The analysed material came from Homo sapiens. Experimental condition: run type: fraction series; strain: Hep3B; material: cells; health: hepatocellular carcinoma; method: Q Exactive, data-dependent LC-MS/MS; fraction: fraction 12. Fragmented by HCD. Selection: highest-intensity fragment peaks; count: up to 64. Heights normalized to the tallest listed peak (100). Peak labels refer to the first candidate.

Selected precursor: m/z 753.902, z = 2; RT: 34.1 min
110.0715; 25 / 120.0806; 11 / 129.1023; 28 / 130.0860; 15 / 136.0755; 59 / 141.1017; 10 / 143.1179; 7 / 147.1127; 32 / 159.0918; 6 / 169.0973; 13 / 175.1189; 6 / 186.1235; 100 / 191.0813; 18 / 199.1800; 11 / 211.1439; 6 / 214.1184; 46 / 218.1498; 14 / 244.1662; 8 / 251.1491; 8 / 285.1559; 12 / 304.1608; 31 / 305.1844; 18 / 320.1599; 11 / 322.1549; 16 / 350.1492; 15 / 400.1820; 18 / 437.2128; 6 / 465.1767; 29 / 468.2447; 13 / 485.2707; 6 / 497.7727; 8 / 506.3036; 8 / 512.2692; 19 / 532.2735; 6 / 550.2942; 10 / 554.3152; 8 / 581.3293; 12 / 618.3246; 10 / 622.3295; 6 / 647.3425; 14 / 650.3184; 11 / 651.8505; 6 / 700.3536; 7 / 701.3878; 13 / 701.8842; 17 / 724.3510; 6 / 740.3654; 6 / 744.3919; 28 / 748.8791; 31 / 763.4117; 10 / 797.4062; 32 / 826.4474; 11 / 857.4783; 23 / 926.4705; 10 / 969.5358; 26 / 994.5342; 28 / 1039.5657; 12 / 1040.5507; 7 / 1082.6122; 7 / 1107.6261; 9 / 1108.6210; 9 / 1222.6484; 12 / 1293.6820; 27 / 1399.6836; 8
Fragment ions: y1 +K at 147.1127; y2 +A at 218.1498; y3 +S at 305.1844; y4 +Y at 468.2447; y5 +L at 581.3293; y6 +Y at 744.3919; y7 +L at 857.4783; y8 +H at 994.5342; y8²⁺ at 497.7727; y9 +L at 1107.6261; y9²⁺ at 554.3152; y10 +D at 1222.6484; y11 +A at 1293.6820; y11²⁺ at 647.3425; b2 +NV at 214.1184; b3 +A at 285.1559; b4 +D at 400.1820; b6 +LH at 650.3184; b7 +L at 763.4117; b8 +Y at 926.4705; b9 +L at 1039.5657; y1-H2O at 129.1023; y1-NH3 at 130.0860; a2 at 186.1235; a6 at 622.3295; LH internal at 251.1491; ADLH internal at 437.2128; immonium H at 110.0715; immonium Y at 136.0755; y9 isotope at 1108.6210
Top hit: NVADLHLYLYSAK
Match confidence: confident, 99%
PTMs: none | Explained intensity: 59% | Bonds covered: 11 of 12 | Organism: Homo sapiens | Order not shown by the fragments: N1-V2